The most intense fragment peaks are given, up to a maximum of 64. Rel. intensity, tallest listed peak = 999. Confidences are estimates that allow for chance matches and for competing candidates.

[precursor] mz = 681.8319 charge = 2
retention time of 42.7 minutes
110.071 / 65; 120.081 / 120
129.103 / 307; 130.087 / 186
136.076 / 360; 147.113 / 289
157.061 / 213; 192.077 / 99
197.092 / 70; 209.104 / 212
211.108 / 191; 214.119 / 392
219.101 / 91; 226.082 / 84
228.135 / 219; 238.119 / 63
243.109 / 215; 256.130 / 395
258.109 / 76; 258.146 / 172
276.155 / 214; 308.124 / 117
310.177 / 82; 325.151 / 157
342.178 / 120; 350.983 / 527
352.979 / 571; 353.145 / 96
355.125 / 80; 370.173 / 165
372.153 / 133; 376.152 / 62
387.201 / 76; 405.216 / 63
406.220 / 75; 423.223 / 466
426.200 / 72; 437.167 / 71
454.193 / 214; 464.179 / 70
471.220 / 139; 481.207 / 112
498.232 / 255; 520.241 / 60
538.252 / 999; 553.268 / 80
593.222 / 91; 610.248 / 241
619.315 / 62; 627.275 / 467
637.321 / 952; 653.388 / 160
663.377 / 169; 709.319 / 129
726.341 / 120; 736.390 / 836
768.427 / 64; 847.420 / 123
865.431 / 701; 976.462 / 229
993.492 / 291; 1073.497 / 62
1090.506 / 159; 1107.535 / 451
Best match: (+42.01)-NVNQEVVDFEK
Confidence in the match: 99%
Close rivals: none
Modified residues: acetylation on the N-terminus; Chemical formula: C59H91N15O22; Theoretical neutral mass: 1361.6463 Da; Precursor mass error: +2.2 ppm; Protein: Protein HTATIP2 (HTATIP2, Q9BUP3); Residues: 64-74; Precursor neutral mass: 1361.649 Da
What each peak is:
ion	m/z
imm(F)	120.081
y1-H2O	129.103
y1-NH3	130.087
y1	147.113
b1	157.061
VN internal	214.119
a2	228.135
b2-H2O	238.119
NQ internal	243.109
b2	256.130
QE internal	258.109
y2-H2O	258.146
y2	276.155
a3	342.178
b3-NH3	353.145
b3	370.173
NQE internal	372.153
y3-H2O	405.216
y3	423.223
VNQE internal	471.220
b4-NH3	481.207
b4	498.232
y4-H2O	520.241
y4	538.252
b5-NH3	610.248
y5-H2O	619.315
b5	627.275
y5	637.321
b6-NH3	709.319
b6	726.341
y6	736.390
y7-H2O	847.420
y7	865.431
y8-NH3	976.462
y8	993.492
y9-NH3	1090.506
y9	1107.535

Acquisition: This one is from Homo sapiens. The protease here was trypsin. The method of fragmentation was HCD.